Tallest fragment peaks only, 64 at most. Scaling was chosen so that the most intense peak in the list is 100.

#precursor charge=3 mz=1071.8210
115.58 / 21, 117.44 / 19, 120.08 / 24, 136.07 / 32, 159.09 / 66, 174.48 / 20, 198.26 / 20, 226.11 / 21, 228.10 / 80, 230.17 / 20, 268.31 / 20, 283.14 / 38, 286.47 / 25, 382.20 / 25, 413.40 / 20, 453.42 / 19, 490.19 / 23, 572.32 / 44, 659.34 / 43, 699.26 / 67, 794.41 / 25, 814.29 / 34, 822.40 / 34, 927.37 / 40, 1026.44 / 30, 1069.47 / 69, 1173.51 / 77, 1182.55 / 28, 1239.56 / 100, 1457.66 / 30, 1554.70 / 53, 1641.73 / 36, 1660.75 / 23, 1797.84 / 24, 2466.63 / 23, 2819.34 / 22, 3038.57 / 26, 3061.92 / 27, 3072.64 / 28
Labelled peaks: nothing assigned
Proposed peptide: no confident match
Measured neutral mass: 3212.441 Da

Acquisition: Sampled organism(s): Mus musculus. Sample conditions: run type: fraction series; material: striatum; mixed conditions: vehicle + L-dopa and sitagliptin + L-dopa; fraction: fraction 09. The proteins had been digested by trypsin. Fragmentation: HCD; instrument: Orbitrap Exploris 240.